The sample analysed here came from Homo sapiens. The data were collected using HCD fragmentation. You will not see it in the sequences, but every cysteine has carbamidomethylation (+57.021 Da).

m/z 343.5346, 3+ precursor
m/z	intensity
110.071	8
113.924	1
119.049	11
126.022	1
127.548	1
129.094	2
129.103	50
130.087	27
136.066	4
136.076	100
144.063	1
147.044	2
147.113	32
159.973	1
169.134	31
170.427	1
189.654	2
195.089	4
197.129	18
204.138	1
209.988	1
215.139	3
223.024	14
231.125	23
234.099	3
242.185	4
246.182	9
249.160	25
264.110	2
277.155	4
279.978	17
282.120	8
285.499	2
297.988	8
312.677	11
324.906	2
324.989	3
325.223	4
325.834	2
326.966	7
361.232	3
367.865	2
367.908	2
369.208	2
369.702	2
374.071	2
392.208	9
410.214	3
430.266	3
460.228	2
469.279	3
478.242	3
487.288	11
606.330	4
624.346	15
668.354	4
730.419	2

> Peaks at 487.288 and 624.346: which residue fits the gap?
Taking the difference yields 137.058, in agreement with histidine (H), residue mass 137.059.

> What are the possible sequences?
- YLKHGSPVK [high]

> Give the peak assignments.
147.113 y1, 246.182 y2, 430.266 y4, 487.288 y5, 624.346 y6, 312.677 y6(2+), 277.155 b2, 392.208 b7(2+), 129.103 y1-18, 130.087 y1-17, 325.223 y3-18, 469.279 y5-18, 606.330 y6-18, 668.354 b6-18, 249.160 a2, 169.134 internal PV-28, 195.089 internal HG, 197.129 internal PV, 242.185 internal LK, 264.110 internal HGS-18, 282.120 internal HGS, 410.214 internal KHGS, 110.071 immonium H, 136.076 immonium Y

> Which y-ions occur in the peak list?
y1, y2, y4, y5 and y6.

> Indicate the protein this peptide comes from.
DENN domain-containing protein 10 (DENND10, Q8TCE6), residues 113 to 121; the same sequence is also encoded elsewhere (other genes: 1).